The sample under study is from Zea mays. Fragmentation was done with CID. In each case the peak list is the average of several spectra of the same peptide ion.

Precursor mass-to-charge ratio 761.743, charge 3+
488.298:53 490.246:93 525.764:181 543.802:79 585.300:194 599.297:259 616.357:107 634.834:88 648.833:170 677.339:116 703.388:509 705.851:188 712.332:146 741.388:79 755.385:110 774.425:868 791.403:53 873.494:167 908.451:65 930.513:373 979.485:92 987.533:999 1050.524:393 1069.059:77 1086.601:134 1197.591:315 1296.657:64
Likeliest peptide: FGGAEIHPVAAFVGGVASQEVIK
Conf.: firm, 99%
Next best: none close
Formula: C105H163N27O30; Backbone bonds with an ion: 12 of 22
Peak annotations: 488.30 = y4, 490.25 = b10^2, 525.76 = b11^2, 543.80 = y11^2, 599.30 = b12^2, 616.36 = y5, 648.83 = b13^2, 677.34 = b14^2, 703.39 = y6, 705.85 = b15^2, 712.33 = b7, 755.39 = b16^2, 774.43 = y7, 873.49 = y8, 908.45 = b9, 930.51 = y9, 979.49 = b10, 987.53 = y10, 1050.52 = b11, 1086.60 = y11, 1197.59 = b12, 1296.66 = b13